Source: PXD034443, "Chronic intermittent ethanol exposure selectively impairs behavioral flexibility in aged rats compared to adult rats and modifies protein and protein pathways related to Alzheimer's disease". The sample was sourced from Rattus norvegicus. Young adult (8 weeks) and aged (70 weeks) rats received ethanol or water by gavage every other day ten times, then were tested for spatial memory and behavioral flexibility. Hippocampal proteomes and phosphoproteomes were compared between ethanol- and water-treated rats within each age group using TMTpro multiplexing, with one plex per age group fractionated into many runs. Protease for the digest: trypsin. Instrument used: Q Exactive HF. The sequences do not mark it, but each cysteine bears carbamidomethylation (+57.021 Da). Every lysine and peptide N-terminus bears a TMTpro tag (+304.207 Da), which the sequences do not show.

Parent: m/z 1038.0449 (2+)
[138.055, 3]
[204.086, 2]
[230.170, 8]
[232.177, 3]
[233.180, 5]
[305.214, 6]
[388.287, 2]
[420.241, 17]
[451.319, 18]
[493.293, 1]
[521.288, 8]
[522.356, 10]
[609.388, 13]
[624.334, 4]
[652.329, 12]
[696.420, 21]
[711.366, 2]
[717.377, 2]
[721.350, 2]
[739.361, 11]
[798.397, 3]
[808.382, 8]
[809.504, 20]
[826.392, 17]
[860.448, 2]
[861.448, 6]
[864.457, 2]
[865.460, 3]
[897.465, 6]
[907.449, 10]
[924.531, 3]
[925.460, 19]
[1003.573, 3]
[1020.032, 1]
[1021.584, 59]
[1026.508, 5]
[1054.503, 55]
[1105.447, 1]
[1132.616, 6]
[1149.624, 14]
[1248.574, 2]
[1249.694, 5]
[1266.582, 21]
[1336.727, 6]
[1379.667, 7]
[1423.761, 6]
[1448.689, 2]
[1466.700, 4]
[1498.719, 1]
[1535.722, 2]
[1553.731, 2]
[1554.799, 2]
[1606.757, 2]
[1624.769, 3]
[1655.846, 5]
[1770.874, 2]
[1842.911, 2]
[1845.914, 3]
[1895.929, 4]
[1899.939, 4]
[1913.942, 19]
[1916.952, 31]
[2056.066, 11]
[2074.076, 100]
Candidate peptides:
1. DTMSSVEPDISSAK - 99%
Modified residues: only the fixed ones | Molecular formula: C75[13C]14H149N17[15N]4O32S | Calculated mass: 2074.0749 Da | From protein: Microtubule-associated protein 4 (Map4, Q5M7W5) | Protein positions: 320-333 | Neutral mass: 2074.075 Da | Order taken from the database: none
Peak annotations:
451.319 y1
522.356 y2
609.388 y3
696.420 y4
809.504 y5
924.531 y6
1021.584 y7
1249.694 y9
1336.727 y10
1423.761 y11
1554.799 y12
1655.846 y13
420.241 b1
521.288 b2
652.329 b3
739.361 b4
826.392 b5
925.460 b6
1054.503 b7
1266.582 b9
1379.667 b10
1466.700 b11
1553.731 b12
1624.769 b13
1003.573 y7-H2O
1132.616 y8-H2O
721.350 b4-H2O
808.382 b5-H2O
907.449 b6-H2O
1248.574 b9-H2O
1448.689 b11-H2O
1535.722 b12-H2O
1606.757 b13-H2O
493.293 a2
624.334 a3
711.366 a4
798.397 a5
897.465 a6
1026.508 a7
305.214 whole tag